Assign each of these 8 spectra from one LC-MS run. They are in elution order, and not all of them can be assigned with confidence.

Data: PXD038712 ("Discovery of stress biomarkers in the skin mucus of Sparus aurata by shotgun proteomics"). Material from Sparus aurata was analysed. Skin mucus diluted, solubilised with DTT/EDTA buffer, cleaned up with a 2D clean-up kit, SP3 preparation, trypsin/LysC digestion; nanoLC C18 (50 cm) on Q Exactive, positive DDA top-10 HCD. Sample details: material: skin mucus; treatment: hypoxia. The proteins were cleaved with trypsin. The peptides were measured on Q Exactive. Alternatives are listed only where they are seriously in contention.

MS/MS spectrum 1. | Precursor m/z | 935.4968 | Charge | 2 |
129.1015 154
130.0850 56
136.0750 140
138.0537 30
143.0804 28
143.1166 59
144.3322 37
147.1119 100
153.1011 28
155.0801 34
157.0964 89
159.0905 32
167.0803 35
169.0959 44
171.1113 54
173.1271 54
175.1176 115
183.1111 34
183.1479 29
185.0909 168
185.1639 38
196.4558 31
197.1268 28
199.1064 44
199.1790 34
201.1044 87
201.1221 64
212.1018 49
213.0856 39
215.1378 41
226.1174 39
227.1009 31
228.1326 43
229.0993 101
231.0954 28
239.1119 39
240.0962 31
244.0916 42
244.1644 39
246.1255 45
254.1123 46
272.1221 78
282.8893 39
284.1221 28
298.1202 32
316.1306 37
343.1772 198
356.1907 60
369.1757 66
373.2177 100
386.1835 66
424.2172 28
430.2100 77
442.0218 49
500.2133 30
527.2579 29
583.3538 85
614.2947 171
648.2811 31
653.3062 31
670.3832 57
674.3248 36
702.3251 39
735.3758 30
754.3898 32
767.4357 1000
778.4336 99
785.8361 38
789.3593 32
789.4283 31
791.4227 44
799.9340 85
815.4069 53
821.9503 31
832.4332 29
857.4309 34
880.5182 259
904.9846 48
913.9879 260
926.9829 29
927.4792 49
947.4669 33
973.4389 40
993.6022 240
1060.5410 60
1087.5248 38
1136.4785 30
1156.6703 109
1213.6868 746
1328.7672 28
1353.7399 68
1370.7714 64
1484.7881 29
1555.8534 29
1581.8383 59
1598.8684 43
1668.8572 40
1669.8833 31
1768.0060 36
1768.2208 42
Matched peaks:
136.0750  Y immonium
157.0964  a(2)
167.0803  b(2)-18
171.1113  internal-PT-28
175.1176  y(1)
185.0909  b(2)
199.1064  internal-PT
201.1044  internal-PM-28
229.0993  internal-PM
254.1123  b(3)-18
272.1221  b(3)
298.1202  internal-SPM-18
316.1306  internal-SPM
356.1907  y(3)-17
369.1757  b(4)
373.2177  y(3)
500.2133  b(5)
583.3538  y(5)
670.3832  y(6)
767.4357  y(7)
880.5182  y(8)
993.6022  y(9)
1156.6703  y(10)
1213.6868  y(11)
Call: SPSPMRGYLIPSPLPTR isolated at M+1, very likely
Calculated monoisotopic mass: 1867.9978 Da; Intensity explained: 50%; Backbone bonds with an ion: 13 of 16; Protein's organism: Sparus aurata; Neutral mass: 1868.979 Da (M+1 peak)

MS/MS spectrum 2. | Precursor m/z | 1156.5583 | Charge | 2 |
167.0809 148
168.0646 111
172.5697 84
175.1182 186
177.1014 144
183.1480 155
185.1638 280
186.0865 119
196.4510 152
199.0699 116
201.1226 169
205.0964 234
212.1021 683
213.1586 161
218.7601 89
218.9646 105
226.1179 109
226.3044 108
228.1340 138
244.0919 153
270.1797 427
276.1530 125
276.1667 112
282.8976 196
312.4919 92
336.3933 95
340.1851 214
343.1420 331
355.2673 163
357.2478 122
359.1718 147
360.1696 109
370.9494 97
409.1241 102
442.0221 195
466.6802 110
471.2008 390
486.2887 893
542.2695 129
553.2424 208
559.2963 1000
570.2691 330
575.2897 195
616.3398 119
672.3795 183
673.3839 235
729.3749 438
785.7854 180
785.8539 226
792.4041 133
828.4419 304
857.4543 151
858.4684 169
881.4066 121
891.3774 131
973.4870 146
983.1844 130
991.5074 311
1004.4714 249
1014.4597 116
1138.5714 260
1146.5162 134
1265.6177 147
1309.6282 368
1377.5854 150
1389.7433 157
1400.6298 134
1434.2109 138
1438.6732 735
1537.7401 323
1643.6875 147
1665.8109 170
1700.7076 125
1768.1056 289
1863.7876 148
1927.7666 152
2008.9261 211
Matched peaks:
177.1014  a(2)
205.0964  b(2)
276.1530  y(2)
276.1667  a(3)
340.1851  internal-EPL
343.1420  internal-PNM
359.1718  internal-MQV
471.2008  internal-PNMQ
486.2887  y(4)
570.2691  internal-PNMQV
729.3749  y(6)
828.4419  y(7)
973.4870  y(8)-18
991.5074  y(8)
1004.4714  y(17)^2+
1138.5714  y(9)
1309.6282  y(11)
1438.6732  y(12)
1537.7401  y(13)
1665.8109  y(14)
Call: GFVPNMQVEGNFYVNEPLEK isolated at M+1, near certain
Calculated monoisotopic mass: 2310.0991 Da; Intensity explained: 38%; Backbone bonds with an ion: 12 of 19; Protein's organism: Sparus aurata; Neutral mass: 2311.102 Da (M+1 peak)

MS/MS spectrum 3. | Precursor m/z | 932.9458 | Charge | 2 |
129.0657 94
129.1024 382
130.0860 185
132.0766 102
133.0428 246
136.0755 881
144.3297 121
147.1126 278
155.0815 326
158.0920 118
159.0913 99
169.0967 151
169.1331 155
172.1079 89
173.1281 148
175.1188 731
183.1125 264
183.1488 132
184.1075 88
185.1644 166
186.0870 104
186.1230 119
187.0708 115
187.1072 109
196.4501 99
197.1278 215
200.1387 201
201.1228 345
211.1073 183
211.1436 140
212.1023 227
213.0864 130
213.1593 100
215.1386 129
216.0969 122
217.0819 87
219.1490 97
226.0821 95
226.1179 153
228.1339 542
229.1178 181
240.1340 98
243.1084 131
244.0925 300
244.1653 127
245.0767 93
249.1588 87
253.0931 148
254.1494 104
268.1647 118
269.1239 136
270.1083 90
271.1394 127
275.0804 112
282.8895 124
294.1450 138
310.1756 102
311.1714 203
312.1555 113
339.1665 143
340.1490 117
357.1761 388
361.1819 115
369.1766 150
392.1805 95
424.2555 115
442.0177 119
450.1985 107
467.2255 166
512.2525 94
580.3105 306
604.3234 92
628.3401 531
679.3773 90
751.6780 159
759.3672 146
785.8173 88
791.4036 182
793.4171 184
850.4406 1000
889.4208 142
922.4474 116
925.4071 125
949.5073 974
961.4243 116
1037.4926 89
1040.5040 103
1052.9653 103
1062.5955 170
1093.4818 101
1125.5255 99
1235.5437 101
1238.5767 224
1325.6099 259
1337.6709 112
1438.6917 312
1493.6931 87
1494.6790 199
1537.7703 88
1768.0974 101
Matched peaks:
133.0428  C(cam) immonium
136.0755  Y immonium
158.0920  y(1)-17
175.1188  y(1)
271.1394  internal-QAA
450.1985  y(3)-17
467.2255  y(3)
580.3105  y(4)
679.3773  y(5)
793.4171  y(6)
850.4406  y(7)
949.5073  y(8)
1062.5955  y(9)
Call: EEQAANC(cam)IVGNVLYER, near certain
Calculated monoisotopic mass: 1863.8785 Da; Precursor error: -0.8 ppm; Intensity explained: 27%; Backbone bonds with an ion: 8 of 15; Protein's organism: Sparus aurata; Neutral mass: 1863.877 Da

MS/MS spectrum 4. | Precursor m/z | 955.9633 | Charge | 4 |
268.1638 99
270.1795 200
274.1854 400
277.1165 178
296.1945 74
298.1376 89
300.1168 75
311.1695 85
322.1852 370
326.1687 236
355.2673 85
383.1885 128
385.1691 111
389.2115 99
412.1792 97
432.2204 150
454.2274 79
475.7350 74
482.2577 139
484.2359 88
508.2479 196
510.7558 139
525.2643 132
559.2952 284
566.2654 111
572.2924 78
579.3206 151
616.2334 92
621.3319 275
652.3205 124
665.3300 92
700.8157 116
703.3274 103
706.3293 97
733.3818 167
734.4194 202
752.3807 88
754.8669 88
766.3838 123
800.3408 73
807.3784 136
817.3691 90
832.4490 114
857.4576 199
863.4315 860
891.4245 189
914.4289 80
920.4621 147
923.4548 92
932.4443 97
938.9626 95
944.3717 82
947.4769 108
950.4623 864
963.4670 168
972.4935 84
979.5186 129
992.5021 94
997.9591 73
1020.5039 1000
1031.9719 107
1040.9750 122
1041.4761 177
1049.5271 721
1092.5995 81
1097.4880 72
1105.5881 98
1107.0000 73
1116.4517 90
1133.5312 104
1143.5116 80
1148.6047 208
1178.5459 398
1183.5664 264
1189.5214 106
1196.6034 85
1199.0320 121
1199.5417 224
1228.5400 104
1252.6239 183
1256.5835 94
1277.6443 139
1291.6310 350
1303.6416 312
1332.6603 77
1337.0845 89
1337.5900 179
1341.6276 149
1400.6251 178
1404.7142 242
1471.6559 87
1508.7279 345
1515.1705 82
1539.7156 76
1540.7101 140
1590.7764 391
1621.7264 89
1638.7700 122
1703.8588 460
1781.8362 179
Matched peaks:
298.1376  b(3)-18
300.1168  internal-PDS
385.1691  b(4)-18
432.2204  y(7)^2+
475.7350  y(8)^2+
484.2359  b(5)-18
525.2643  y(9)^2+
566.2654  y(4)
572.2924  internal-PHISH
616.2334  internal-PDSMGQ
652.3205  b(12)-18^2+
665.3300  y(5)
752.3807  b(14)-18^2+
766.3838  y(6)
863.4315  y(7)
891.4245  b(16)^2+
914.4289  y(16)^2+
932.4443  y(8)-18
950.4623  y(8)
1031.9719  b(19)-18^2+
1040.9750  b(19)^2+
1041.4761  b(19)^2+ isotope
1049.5271  y(9)
1097.4880  b(20)-18^2+
1148.6047  y(10)
1199.0320  b(22)^2+
1199.5417  b(22)^2+ isotope
1277.6443  y(11)
1303.6416  b(12)-18
1337.0845  b(24)^2+
1337.5900  b(24)^2+ isotope
1781.8362  b(16)
Call: DSISVFPHISHTVTMEPDSMGQFEVVSPTVNNYR, very likely
Calculated monoisotopic mass: 3819.7873 Da; Precursor error: +9.6 ppm; Intensity explained: 35%; Backbone bonds with an ion: 12 of 33; Protein's organism: Sparus aurata; Neutral mass: 3819.824 Da

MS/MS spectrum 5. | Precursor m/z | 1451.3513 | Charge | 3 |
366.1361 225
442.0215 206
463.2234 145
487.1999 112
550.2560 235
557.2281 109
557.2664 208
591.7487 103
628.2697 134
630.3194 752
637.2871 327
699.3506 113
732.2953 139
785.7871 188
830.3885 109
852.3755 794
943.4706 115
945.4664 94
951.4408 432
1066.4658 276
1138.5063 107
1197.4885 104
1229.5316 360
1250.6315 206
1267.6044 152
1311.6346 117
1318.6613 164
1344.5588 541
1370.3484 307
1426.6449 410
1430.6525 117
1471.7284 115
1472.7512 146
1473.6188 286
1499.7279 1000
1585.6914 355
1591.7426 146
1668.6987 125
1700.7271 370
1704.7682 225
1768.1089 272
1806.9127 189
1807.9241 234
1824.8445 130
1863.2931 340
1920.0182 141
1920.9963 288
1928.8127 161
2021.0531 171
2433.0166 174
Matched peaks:
463.2234  y(5)
487.1999  internal-ELED
550.2560  y(6)
557.2664  internal-PSRSE
637.2871  y(7)
699.3506  b(6)
830.3885  b(7)
852.3755  y(9)
943.4706  b(8)
951.4408  y(10)
1066.4658  y(11)
1229.5316  y(12)
1267.6044  b(23)-18^2+
1344.5588  y(13)
1426.6449  y(27)^2+
1471.7284  a(13)
1499.7279  b(13)
1585.6914  y(15)
1700.7271  y(16)
1704.7682  y(32)^2+
1806.9127  b(16)
1807.9241  b(16) isotope
1920.0182  b(17)
1928.8127  y(18)
2021.0531  b(18)
Call: LVELEDMLPSRSEPPIITGDTEEVDLQDYDVSQSSSSGGR isolated at M+1, very likely
Calculated monoisotopic mass: 4350.0333 Da; Intensity explained: 59%; Backbone bonds with an ion: 18 of 39; Protein's organism: Sparus aurata; Neutral mass: 4351.032 Da (M+1 peak)

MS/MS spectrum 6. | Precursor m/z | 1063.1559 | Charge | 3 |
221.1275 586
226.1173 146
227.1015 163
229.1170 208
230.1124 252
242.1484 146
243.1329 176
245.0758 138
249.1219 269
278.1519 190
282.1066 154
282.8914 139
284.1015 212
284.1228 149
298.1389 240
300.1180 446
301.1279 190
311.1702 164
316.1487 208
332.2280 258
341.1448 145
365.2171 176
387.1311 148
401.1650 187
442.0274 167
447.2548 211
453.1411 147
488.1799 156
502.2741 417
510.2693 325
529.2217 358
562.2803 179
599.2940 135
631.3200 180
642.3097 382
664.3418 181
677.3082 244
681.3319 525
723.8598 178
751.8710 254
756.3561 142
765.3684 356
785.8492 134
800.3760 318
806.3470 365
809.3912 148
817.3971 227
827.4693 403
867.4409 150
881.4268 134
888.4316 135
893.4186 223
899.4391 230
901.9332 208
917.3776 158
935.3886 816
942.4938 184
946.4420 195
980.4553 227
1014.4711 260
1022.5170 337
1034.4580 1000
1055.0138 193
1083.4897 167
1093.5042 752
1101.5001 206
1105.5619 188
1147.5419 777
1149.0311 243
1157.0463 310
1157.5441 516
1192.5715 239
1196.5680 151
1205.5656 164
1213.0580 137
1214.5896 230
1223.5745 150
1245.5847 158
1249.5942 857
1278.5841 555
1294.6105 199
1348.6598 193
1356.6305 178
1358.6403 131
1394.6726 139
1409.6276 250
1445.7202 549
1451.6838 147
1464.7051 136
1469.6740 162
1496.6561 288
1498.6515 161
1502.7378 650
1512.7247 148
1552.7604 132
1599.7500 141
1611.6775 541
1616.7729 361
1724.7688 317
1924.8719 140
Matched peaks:
221.1275  a(2)
249.1219  b(2)
282.1066  internal-PSD-18
298.1389  internal-DSL-18
300.1180  internal-PSD
316.1487  internal-DSL
332.2280  y(3)
401.1650  internal-TPSD
447.2548  y(4)
529.2217  internal-PSDTQ
562.2803  y(5)
642.3097  internal-PSDTQL
677.3082  y(6)
806.3470  y(7)
917.3776  y(8)-18
935.3886  y(8)
1034.4580  y(9)
1149.0311  y(21)^2+
1196.5680  y(22)-18^2+
1205.5656  y(22)^2+
1278.5841  y(11)
1409.6276  y(12)
1469.6740  y(27)^2+
1496.6561  y(13)
1611.6775  y(14)
1724.7688  y(15)
1924.8719  y(17)
Call: FTPSDTQLSAVDSLIDSMMLVEEDDDGKK isolated at M+1, likely or FTPSDTQ(deam)LSAVDSLIDSMMLVEEDDDGKK, long shot
Protein's organism: Sparus aurata; Neutral mass: 3186.446 Da (M+1 peak)

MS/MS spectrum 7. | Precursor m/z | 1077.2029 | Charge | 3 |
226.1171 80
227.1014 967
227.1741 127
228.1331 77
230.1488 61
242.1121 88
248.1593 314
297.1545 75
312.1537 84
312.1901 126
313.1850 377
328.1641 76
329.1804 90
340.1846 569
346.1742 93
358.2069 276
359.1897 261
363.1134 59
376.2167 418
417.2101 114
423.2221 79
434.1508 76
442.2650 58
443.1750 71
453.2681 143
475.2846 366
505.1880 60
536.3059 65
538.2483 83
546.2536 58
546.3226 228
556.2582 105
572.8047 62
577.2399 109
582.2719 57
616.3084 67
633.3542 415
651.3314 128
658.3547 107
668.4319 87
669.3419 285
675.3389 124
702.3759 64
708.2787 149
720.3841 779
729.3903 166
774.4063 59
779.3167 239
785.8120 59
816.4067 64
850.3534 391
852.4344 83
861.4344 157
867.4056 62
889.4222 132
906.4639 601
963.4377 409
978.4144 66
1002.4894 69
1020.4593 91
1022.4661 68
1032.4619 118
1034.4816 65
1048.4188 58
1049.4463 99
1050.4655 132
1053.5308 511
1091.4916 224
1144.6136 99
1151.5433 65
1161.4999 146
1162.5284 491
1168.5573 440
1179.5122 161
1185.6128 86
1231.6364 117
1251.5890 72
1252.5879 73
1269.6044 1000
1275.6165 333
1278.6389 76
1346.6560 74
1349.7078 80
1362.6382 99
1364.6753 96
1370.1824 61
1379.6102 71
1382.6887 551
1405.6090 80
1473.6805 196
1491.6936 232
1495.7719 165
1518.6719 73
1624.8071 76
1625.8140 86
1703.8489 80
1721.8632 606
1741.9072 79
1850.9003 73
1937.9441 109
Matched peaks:
227.1741  internal-IL
228.1331  internal-VQ
230.1488  y(2)-18
248.1593  y(2)
313.1850  b(3)
328.1641  internal-PFT-18
329.1804  internal-VQT
346.1742  internal-PFT
358.2069  y(3)-18
359.1897  y(3)-17
363.1134  internal-AC(cam)M
376.2167  y(3)
417.2101  internal-PFTA
434.1508  internal-AC(cam)MA
475.2846  y(4)
546.3226  y(5)
577.2399  internal-PFTAC(cam)
633.3542  y(6)
658.3547  b(6)
702.3759  y(7)-18
708.2787  internal-PFTAC(cam)M
720.3841  y(7)
729.3903  b(7)
889.4222  b(8)
906.4639  y(8)
1020.4593  b(9)
1053.5308  y(9)
1091.4916  b(10)
1162.5284  b(11)
1168.5573  y(10)
1251.5890  y(11)-18
1252.5879  y(11)-17
1269.6044  y(11)
1275.6165  b(12)
1362.6382  b(13)
1364.6753  y(12)-18
1382.6887  y(12)
1473.6805  b(14)-18
1491.6936  b(14)
1495.7719  y(13)
1624.8071  y(14)
1625.8140  y(14) isotope
Call: AQIPFTAC(cam)MAALSEP(ox)EILTDFWSSAVQTK isolated at M+1, toss-up or AQIPFTAC(cam)M(ox)AALSEPEILTDFWSSAVQTK isolated at M+1, toss-up
Protein's organism: Sparus aurata; Neutral mass: 3228.587 Da (M+1 peak)

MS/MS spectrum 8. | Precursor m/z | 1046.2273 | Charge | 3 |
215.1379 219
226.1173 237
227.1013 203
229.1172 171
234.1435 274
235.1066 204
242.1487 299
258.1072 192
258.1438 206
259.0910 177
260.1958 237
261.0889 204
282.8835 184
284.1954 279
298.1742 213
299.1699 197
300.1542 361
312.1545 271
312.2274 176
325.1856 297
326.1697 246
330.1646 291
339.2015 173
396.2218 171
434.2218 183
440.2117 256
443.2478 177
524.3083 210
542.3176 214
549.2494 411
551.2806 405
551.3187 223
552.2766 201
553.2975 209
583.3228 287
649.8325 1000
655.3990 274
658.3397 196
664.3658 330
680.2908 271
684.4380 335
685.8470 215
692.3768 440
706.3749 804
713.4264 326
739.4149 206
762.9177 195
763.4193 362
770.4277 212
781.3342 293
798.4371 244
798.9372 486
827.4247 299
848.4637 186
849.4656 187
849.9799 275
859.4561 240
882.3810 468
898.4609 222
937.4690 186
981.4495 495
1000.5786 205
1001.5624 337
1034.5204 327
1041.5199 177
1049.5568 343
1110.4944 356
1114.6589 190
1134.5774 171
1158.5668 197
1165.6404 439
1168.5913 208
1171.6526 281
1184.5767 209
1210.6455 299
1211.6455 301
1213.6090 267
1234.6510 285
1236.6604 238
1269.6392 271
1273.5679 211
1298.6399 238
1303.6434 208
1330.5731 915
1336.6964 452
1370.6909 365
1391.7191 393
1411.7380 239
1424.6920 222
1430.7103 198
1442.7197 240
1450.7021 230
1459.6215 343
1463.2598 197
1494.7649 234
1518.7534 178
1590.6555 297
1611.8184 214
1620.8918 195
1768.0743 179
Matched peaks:
242.1487  internal-AVA
258.1438  y(2)-18
284.1954  internal-IAV
326.1697  internal-PLD
440.2117  internal-PLDN
551.2806  y(4)
552.2766  internal-YIFQ
553.2975  internal-PLDNI
649.8325  b(11)^2+
664.3658  y(5)
685.8470  y(11)^2+
706.3749  b(12)^2+
762.9177  b(13)^2+
763.4193  b(13)^2+ isotope
798.4371  b(14)^2+
798.9372  b(14)^2+ isotope
827.4247  y(6)
859.4561  b(7)
1168.5913  y(9)
1236.6604  b(22)^2+
1269.6392  y(10)
1298.6399  b(11)
1370.6909  y(11)
1411.7380  b(12)
1424.6920  y(12)-17
1611.8184  y(14)
Call: ILHTAWHPLDNIIAVATTNNLYIFQEK isolated at M+1, very likely
Calculated monoisotopic mass: 3134.6553 Da; Intensity explained: 30%; Backbone bonds with an ion: 11 of 26; Neutral mass: 3135.660 Da (M+1 peak)